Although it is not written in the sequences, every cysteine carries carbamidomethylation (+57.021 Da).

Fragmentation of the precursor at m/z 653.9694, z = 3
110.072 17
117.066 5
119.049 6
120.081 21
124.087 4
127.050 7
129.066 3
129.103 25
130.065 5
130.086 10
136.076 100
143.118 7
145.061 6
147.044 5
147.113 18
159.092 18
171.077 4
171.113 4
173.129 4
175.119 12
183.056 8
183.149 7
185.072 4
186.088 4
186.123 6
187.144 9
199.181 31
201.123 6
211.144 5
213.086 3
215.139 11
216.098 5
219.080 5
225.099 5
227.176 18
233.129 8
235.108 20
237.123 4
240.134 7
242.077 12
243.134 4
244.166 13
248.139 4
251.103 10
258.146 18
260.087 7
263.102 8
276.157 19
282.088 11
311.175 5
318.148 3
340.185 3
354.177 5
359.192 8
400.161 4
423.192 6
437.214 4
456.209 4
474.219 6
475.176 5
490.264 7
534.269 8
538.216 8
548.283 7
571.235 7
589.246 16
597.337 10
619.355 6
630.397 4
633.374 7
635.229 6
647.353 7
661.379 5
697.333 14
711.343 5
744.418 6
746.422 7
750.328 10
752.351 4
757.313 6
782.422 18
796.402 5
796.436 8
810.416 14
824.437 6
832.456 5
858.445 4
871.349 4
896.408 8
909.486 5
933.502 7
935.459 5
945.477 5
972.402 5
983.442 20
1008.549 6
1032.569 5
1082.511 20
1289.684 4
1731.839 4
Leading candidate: GSDYTLAM(+15.99)AVGKPDFN(+0.98)EK
Chance of being right: 60%
Measured neutral mass: 1958.886 Da
Explained peaks:
y1	147.113
y2	276.157
y6	750.328
y8	935.459
b2	145.061
b3	260.087
y1-H2O	129.103
y1-NH3	130.086
y2-H2O	258.146
b2-H2O	127.050
b3-H2O	242.077
a2	117.066
int. M(+15.99)AV	318.148
immonium F	120.081
immonium Y	136.076

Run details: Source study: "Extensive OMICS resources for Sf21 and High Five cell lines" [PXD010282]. The study's record names Spodoptera frugiperda and Trichoplusia ni. The sample: strain: Sf21; material: cells; extract: tryptic peptides, high pH reversed-phase prefractionated; method: MaxQuant Andromeda peak list, HCD FTMS. Protease: trypsin. These are deconvoluted peaks, so an ion of higher charge, the precursor included, can appear at its 1+ m/z.